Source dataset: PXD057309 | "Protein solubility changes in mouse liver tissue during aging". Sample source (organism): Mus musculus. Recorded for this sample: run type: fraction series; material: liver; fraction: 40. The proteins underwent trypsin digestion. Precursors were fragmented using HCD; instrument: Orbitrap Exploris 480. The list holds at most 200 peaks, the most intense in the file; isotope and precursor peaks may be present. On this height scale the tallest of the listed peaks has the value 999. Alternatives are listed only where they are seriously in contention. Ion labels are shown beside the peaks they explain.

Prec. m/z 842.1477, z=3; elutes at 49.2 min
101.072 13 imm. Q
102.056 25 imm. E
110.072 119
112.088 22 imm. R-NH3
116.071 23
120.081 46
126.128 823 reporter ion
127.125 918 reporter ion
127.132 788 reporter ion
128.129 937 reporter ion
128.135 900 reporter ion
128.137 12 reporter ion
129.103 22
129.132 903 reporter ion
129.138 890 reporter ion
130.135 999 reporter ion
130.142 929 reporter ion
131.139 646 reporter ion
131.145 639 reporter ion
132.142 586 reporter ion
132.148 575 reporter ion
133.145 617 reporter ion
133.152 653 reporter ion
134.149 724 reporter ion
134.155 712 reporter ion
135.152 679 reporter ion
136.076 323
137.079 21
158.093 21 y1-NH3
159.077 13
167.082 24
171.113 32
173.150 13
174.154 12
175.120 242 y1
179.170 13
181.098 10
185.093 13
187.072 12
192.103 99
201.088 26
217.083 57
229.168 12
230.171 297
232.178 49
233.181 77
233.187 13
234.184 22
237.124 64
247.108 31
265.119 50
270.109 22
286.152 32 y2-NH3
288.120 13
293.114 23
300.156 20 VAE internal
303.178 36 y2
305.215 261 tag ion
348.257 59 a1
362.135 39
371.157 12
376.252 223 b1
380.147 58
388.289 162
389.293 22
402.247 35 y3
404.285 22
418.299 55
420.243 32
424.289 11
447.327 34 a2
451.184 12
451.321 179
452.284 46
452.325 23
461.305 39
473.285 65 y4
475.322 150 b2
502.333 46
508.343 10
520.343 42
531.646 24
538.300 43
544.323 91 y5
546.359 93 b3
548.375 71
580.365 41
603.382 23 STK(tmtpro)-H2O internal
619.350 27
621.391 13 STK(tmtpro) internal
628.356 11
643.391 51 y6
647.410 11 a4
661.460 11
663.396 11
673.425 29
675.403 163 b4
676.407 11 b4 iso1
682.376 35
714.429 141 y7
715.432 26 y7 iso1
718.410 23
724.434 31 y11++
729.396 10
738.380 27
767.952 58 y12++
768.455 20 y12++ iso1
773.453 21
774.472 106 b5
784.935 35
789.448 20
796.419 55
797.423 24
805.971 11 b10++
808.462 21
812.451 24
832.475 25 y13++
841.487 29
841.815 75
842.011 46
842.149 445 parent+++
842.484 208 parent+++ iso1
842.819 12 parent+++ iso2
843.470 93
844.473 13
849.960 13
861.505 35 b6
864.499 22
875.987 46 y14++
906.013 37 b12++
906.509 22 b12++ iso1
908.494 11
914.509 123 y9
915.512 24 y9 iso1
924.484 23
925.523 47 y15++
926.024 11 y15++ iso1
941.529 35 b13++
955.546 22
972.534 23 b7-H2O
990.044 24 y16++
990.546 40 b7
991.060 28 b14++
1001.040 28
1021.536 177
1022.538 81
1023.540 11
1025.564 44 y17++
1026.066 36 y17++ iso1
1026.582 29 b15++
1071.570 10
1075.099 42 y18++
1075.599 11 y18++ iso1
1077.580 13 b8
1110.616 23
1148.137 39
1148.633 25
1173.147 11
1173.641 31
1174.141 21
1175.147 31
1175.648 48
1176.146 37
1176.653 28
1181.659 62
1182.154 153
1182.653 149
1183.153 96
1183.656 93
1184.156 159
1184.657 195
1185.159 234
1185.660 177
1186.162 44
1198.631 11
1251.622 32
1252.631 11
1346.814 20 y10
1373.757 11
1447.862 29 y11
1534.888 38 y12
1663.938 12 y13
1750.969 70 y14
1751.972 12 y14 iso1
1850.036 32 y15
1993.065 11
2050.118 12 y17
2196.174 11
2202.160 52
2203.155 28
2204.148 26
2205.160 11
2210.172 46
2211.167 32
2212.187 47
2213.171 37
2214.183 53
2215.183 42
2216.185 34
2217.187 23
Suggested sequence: (tmtpro)-AVAEVSESTK(tmtpro)AEAVAAVQR (confidence 0.99)
Intensity explained: 75%
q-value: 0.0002
Species: Mus musculus
Order not fixed by the main ion series: A11-E12